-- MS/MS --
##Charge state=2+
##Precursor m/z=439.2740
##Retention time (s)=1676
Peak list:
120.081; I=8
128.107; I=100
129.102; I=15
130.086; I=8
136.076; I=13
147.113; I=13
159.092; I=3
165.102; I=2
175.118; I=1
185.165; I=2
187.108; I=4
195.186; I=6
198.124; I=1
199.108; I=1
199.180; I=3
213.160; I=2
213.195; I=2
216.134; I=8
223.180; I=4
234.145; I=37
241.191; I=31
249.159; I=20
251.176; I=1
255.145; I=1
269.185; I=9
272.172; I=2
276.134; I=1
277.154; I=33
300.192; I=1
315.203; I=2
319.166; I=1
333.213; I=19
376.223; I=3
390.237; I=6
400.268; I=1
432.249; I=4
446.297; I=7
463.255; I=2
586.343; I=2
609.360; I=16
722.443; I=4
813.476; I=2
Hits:
* [Acetyl]-LIYLVSK, 90%
Molecular formula: C43H72N8O11 | Calculated monoisotopic mass: 876.5321 Da | Mass error: +1.6 ppm | Share of listed intensity explained: 89% | Measured neutral mass: 876.533 Da
Assignments: a(1) = 128.11 | y(1)-H2O = 129.10 | y(1)-NH3 = 130.09 | immonium Y = 136.08 | y(1) = 147.11 | int LV-CO = 185.17 | int VS = 187.11 | int LV = 213.16 | y(2)-H2O = 216.13 | y(2) = 234.15 | a(2) = 241.19 | int IY-CO = 249.16 | b(2)-H2O = 251.18 | b(2) = 269.19 | int IY = 277.15 | int LVS = 300.19 | y(3)-H2O = 315.20 | y(3) = 333.21 | int YLV = 376.22 | int IYL = 390.24 | b(3) = 432.25 | y(4) = 446.30 | int YLVS = 463.26 | y(5) = 609.36 | y(6) = 722.44

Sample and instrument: Sample from Mus musculus. Sample details: strain: E14 embryonic stem cells; material: cells; treatment: bait: 3HA-Ssrp1; extract: anti-HA immunoprecipitation. Digestion was done with trypsin. The peptide ions were fragmented by HCD; the mass spectrometer was Q Exactive.